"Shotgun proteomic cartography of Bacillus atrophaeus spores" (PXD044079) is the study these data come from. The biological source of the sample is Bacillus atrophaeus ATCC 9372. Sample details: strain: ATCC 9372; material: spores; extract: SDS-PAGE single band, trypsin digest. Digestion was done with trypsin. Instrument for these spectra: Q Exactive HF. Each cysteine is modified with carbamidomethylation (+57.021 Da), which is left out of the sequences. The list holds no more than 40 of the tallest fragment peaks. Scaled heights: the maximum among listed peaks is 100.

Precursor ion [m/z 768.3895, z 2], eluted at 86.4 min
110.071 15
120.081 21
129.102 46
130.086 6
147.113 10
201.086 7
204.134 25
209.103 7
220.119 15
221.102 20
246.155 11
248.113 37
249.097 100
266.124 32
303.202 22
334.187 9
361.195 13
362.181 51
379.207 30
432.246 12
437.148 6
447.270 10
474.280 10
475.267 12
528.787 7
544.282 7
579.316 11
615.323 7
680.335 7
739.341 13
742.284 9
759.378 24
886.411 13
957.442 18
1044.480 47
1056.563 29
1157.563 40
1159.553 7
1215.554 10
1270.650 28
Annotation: 147.113 -> y1 | 204.134 -> y2 | 303.202 -> y3 | 432.246 -> y4 | 739.341 -> y6 | 886.411 -> y7 | 957.442 -> y8 | 1044.480 -> y9 | 1157.563 -> y10 | 1270.650 -> y11 | 266.124 -> b2 | 379.207 -> b3 | 129.102 -> y1-H2O | 130.086 -> y1-NH3 | 248.113 -> b2-H2O | 249.097 -> b2-NH3 | 361.195 -> b3-H2O | 362.181 -> b3-NH3 | 474.280 -> b4-H2O | 475.267 -> b4-NH3 | 1215.554 -> b10-H2O | 759.378 -> parent-H2O^2+ | 437.148 -> int(CFE) | 110.071 -> immonium H | 120.081 -> immonium F
Sequence: QHIISAFCFEVGK (very strong)
Calculated mass: 1534.7602 Da
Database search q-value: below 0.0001
Protein match: Catalase (BATR1942_17545, A0ABM5M350)
Location: 470-482
Species: Bacillus atrophaeus
Observed mass: 1534.764 Da
Residues whose order the peaks leave open: Q1-H2, C8-F9